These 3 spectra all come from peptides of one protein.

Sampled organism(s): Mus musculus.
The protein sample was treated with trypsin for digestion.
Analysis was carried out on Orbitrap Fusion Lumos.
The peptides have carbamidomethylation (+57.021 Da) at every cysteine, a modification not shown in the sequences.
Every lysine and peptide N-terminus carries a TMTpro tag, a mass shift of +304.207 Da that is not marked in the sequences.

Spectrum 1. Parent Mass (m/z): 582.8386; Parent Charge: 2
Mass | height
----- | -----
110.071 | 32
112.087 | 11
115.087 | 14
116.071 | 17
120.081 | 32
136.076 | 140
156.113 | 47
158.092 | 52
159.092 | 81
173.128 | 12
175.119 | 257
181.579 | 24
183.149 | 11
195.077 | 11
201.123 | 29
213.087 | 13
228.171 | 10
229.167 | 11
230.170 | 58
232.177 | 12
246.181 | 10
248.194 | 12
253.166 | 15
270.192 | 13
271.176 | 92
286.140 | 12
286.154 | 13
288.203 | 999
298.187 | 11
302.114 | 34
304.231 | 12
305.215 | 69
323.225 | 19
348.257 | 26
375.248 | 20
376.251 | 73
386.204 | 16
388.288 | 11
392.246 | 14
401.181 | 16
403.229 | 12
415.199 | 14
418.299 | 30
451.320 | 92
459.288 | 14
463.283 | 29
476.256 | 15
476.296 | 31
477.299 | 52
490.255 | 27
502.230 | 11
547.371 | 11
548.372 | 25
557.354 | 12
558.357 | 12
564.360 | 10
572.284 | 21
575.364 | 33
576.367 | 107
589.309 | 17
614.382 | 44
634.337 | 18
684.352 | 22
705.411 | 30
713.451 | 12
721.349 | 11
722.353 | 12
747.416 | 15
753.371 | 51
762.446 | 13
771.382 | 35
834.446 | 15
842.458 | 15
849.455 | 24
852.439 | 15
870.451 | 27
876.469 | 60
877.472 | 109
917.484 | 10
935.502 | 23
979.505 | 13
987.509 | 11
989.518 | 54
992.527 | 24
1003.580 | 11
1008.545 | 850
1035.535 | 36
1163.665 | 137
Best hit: ATVWDLR (confidence 0.99)
Annotation: 112.087 [imm. R-17]; 158.092 [y1-17]; 159.092 [imm. W]; 173.128 [int. TV-28]; 175.119 [y1]; 201.123 [int. TV]; 270.192 [y2-18]; 271.176 [y2-17]; 286.154 [y4-18^2+]; 288.203 [y2]; 302.114 [int. WD]; 305.215 [intact tag]; 348.257 [a1]; 376.251 [b1]; 386.204 [y3-17]; 401.181 [int. VWD]; 403.229 [y3]; 415.199 [int. WDL]; 459.288 [b2-18]; 477.299 [b2]; 502.230 [int. TVWD]; 548.372 [a3]; 558.357 [b3-18]; 572.284 [y4-17]; 576.367 [b3]; 589.309 [y4]; 762.446 [b4]; 877.472 [b5]

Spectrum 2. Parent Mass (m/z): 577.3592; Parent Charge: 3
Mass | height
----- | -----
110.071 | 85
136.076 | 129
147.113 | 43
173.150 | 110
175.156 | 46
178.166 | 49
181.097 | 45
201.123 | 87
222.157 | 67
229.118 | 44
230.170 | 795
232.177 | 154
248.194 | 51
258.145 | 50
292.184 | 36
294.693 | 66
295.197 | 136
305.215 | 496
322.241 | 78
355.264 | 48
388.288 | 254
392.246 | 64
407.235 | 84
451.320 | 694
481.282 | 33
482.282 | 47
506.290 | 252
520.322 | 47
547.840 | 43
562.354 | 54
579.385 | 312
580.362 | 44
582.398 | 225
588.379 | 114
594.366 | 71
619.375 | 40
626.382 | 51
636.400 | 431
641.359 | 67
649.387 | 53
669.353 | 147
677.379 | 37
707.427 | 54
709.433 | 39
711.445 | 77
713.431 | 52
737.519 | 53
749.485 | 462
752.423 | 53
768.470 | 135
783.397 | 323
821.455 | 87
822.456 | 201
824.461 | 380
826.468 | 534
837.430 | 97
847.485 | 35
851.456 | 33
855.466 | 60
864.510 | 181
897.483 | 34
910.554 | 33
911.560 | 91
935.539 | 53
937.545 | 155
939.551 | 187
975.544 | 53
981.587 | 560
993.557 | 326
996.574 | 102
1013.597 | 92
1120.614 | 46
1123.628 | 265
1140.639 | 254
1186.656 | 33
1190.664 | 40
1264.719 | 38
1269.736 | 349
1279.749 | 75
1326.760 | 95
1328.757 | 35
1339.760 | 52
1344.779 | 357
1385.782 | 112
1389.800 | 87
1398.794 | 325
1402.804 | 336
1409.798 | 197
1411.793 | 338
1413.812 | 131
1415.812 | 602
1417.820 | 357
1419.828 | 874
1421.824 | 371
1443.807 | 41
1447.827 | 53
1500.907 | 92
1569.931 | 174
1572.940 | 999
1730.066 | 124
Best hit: KEDLGQK (confidence 0.99)
Annotation: 305.215 [intact tag]; 451.320 [y1]; 547.840 [b4^2+]; 562.354 [y2-17]; 619.375 [y3-17]; 636.400 [y3]; 737.519 [b1]; 749.485 [y4]; 847.485 [y5-17]; 864.510 [y5]; 975.544 [y6-18]; 981.587 [b3]; 993.557 [y6]; 1279.749 [b6]; 1730.066 [precursor]

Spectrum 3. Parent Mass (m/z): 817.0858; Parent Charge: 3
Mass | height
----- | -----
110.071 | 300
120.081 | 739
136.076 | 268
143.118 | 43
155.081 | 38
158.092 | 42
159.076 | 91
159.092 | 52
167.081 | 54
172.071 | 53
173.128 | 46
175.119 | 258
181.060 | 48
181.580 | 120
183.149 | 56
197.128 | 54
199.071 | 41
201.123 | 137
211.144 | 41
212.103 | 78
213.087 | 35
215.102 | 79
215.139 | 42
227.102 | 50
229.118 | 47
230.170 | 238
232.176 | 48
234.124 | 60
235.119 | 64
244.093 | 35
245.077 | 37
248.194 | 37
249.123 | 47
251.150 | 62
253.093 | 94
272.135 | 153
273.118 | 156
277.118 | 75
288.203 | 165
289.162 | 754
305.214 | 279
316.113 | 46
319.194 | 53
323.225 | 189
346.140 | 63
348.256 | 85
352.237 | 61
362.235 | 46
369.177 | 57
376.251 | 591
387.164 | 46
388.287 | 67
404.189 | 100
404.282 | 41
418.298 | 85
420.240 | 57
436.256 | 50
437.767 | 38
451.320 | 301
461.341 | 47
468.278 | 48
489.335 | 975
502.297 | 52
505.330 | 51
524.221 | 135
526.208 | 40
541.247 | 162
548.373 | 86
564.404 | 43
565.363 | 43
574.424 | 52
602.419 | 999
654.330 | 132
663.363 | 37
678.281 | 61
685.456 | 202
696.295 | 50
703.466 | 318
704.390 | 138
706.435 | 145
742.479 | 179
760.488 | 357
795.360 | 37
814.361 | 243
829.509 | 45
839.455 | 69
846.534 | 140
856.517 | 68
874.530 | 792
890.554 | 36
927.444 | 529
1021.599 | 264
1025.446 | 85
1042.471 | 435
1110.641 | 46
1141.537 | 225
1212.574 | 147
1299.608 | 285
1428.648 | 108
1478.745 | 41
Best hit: ALLTGNFESAVDLCLHDNR (confidence 0.99)
Annotation: 110.071 [imm. H]; 120.081 [imm. F]; 158.092 [y1-17]; 159.076 [int. TG]; 172.071 [int. GN]; 175.119 [y1]; 197.128 [int. LT-18]; 201.123 [int. DL-28]; 215.102 [int. VD]; 215.139 [int. LT]; 229.118 [int. DL]; 249.123 [int. FE-28]; 251.150 [int. LH]; 253.093 [int. HD]; 272.135 [y2-17]; 273.118 [int. TGN]; 277.118 [int. FE]; 289.162 [y2]; 305.214 [intact tag]; 348.256 [a1]; 376.251 [b1]; 387.164 [y3-17]; 404.189 [y3]; 461.341 [a2]; 489.335 [b2]; 524.221 [y4-17]; 526.208 [int. CLHD]; 541.247 [y4]; 574.424 [a3]; 602.419 [b3]; 654.330 [y5]; 685.456 [b4-18]; 703.466 [b4]; 742.479 [b5-18]; 760.488 [b5]; 814.361 [y6]; 846.534 [a6]; 856.517 [b6-18]; 874.530 [b6]; 927.444 [y7]; 1021.599 [b7]; 1025.446 [y8-17]; 1042.471 [y8]; 1141.537 [y9]; 1212.574 [y10]; 1299.608 [y11]; 1428.648 [y12]

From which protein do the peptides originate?
Protein transport protein Sec31A (Sec31a, Q3UPL0).

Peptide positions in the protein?
ATVWDLR (193-199), KEDLGQK (496-502), ALLTGNFESAVDLCLHDNR (575-593).

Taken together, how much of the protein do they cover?
3% (33 of 1230 residues).